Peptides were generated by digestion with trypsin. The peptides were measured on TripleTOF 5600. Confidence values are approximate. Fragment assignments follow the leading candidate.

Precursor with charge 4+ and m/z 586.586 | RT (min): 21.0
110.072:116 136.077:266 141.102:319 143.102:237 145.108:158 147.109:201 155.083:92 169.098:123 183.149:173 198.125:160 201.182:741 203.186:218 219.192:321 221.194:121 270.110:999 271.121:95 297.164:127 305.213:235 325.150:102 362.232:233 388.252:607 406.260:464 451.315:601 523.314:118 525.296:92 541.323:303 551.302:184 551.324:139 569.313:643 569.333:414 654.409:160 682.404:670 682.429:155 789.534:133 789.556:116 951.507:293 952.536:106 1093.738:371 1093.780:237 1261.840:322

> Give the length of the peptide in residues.
A total of 13 residues.

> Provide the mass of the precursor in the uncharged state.
2342.315 Da, from (m/z − 1.00728) × 4.

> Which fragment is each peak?
451.315: y1; 1093.738: y4; 1261.840: y6; 406.260: b1; 682.404: b3; 951.507: b6; 541.323: a2; 654.409: a3; 136.077: imm(Y); 305.213: tag ion

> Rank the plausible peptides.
{"[iTRAQ8plex]-TYLPGDMPAPLK[iTRAQ8plex]K[iTRAQ8plex]": "99%"}